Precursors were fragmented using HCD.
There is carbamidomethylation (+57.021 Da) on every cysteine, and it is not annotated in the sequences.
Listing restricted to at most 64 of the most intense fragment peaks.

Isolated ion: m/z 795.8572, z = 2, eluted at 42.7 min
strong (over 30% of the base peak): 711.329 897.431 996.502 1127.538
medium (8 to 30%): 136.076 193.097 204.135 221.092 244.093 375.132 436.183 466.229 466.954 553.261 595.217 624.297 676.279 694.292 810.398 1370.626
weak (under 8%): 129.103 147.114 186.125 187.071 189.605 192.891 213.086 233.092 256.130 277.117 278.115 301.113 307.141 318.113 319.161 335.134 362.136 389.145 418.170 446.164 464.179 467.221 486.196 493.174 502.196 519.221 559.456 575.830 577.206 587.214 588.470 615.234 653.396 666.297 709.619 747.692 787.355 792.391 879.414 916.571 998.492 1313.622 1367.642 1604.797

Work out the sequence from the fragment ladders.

The neutral mass of the precursor (m/z 795.8572, 2+) is 1589.700 Da.

Here is the y series, read from the C-terminus and starting from water plus a proton (19.018):
y1 147.114: +128.096 = K
y2 204.135: +57.021 = G
y3 319.161: +115.026 = D
y4 466.229: +147.068 = F
y5 553.261: +87.032 = S
y6 624.297: +71.036 = A
y7 711.329: +87.032 = S
y8 810.398: +99.069 = V
y9 897.431: +87.033 = S
y10 996.502: +99.071 = V
y11 1127.538: +131.036 = M
y 1370.626: +243.088 = perhaps D + Q, or E + N, or G + W (order unknown)
Remaining mass between the last y ion and MH+: 220.08 = perhaps G + Y (order unknown)

The b series goes from the N-terminus, and its starting value is a proton (1.007):
b2 221.092: +220.085 = perhaps G + Y (order unknown)
b3 278.115: +57.023 = G
b4 335.134: +57.019 = G
b5 464.179: +129.045 = E
b6 595.217: +131.038 = M
b7 694.292: +99.075 = V

These steps get as far as (220.085 Da)GGEMVSVSASFDGK, leaving the gaps open.

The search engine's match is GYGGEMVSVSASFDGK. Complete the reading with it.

- GY: calculated 220.085, observed 220.085
Its calculated mass is 1589.703 Da, and the precursor gives 1589.700.

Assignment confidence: 0.99
Peaks accounted for: 147.114 y(1) +K; 204.135 y(2) +G; 319.161 y(3) +D; 466.229 y(4) +F; 553.261 y(5) +S; 624.297 y(6) +A; 711.329 y(7) +S; 810.398 y(8) +V; 897.431 y(9) +S; 996.502 y(10) +V; 1127.538 y(11) +M; 1313.622 y(13) +GE; 1370.626 y(14) +G; 221.092 b(2) +GY; 278.115 b(3) +G; 335.134 b(4) +G; 464.179 b(5) +E; 595.217 b(6) +M; 694.292 b(7) +V; 129.103 y(1)-H2O; 186.125 y(2)-H2O; 792.391 y(8)-H2O; 879.414 y(9)-H2O; 446.164 b(5)-H2O; 577.206 b(6)-H2O; 676.279 b(7)-H2O; 193.097 a(2); 307.141 a(4); 436.183 a(5); 787.355 p-NH3²⁺; 187.071 int. GE; 244.093 int. GGE; 318.113 int. GEM; 375.132 int. GGEM; 136.076 imm Y